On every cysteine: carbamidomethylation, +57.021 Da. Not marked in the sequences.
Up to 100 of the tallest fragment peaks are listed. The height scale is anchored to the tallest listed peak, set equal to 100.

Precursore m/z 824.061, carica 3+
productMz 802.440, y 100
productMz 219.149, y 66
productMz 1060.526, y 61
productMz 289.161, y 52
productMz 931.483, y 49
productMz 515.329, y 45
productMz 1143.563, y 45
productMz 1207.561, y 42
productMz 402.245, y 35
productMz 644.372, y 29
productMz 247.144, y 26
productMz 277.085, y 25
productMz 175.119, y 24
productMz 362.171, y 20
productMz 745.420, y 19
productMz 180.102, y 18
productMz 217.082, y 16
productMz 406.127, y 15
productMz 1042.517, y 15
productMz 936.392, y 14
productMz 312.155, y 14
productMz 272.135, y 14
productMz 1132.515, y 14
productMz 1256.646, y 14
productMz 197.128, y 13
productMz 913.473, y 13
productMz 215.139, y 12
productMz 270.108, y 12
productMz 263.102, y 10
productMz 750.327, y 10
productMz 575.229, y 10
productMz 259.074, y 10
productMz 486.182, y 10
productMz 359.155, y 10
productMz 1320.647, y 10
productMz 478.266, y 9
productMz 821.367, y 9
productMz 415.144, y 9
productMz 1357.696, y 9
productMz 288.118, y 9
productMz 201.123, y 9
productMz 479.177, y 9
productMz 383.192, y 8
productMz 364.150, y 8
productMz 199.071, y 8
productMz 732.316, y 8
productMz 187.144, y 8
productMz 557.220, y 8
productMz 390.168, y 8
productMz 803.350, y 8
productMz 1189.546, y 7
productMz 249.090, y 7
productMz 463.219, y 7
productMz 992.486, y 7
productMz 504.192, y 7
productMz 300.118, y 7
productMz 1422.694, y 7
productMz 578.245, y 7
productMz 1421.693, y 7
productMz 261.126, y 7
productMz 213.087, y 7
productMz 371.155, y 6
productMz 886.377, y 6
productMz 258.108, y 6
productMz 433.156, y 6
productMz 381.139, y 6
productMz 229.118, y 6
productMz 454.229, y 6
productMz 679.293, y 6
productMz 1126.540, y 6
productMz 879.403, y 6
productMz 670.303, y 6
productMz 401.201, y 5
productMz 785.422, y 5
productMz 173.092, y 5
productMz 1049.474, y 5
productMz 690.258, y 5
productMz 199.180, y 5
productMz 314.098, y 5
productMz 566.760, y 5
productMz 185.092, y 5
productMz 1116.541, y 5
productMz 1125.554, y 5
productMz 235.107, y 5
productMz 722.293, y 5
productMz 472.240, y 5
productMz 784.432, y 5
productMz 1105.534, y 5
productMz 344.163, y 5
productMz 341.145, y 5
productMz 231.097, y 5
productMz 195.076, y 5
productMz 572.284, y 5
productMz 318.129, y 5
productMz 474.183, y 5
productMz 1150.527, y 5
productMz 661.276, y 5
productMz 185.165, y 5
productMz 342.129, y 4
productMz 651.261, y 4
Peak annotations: 173.092 is TA internal, 175.119 is y1, 187.144 is LT-CO internal, 197.128 is LT-H2O internal, 199.071 is DT-H2O internal, 201.123 is DL-CO internal, 213.087 is TE-H2O internal, 215.139 is LT internal, 217.082 is DT internal, 219.149 is a2, 229.118 is DL internal, 231.097 is TE internal, 235.107 is FD-CO internal, 247.144 is b2, 249.090 is M(+15.99)E-CO internal, 258.108 is AAD internal, 259.074 is M(+15.99)E-H2O internal, 261.126 is IM(+15.99) internal, 263.102 is FD internal, 270.108 is DTA-H2O internal, 272.135 is y2-NH3, 277.085 is M(+15.99)E internal, 288.118 is DTA internal, 289.161 is y2, 300.118 is TDT-H2O internal, 318.129 is TDT internal, 344.163 is b3-H2O, 359.155 is DTAA internal, 362.171 is b3, 364.150 is FDT internal, 390.168 is IM(+15.99)E internal, 401.201 is ADLT internal, 402.245 is y3, 406.127 is M(+15.99)EE internal, 433.156 is DTDT internal, 463.219 is b4, 479.177 is FDTD internal, 515.329 is y4, 578.245 is b5, 644.372 is y5, 661.276 is b6-H2O, 679.293 is b6, 732.316 is b7-H2O, 745.420 is y6, 750.327 is b7, 784.432 is y7-H2O, 802.440 is y7, 803.350 is b8-H2O, 821.367 is b8, 913.473 is y8-H2O, 931.483 is y8, 936.392 is b9, 1042.517 is y9-H2O, 1049.474 is b10, 1060.526 is y9, 1132.515 is b11-H2O, 1143.563 is y10-CH4SO, 1150.527 is b11, 1189.546 is y10-H2O, 1207.561 is y10, 1256.646 is y11-CH4SO, 1320.647 is y11, 1357.696 is y12-CH4SO, 1421.693 is y12, 1422.694 is y12 M+1
Proposed peptide: VFDTDTAADLTIM(+15.99)EEGTELINR
Confidence: confident
Elemental formula: C104H168N26O41S
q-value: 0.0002
Order taken from the database: V1-F2

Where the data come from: Experimental condition: organism: SEM1b microbial consortium (Ruminiclostridium thermocellum, Coprothermobacter proteolyticus, Methanothermobacter thermautotrophicus and others); material: cells from culture; medium: spruce cellulose medium; time: 13 h. Enzyme used for proteolysis: trypsin. Spectra were recorded on Q Exactive using HCD fragmentation.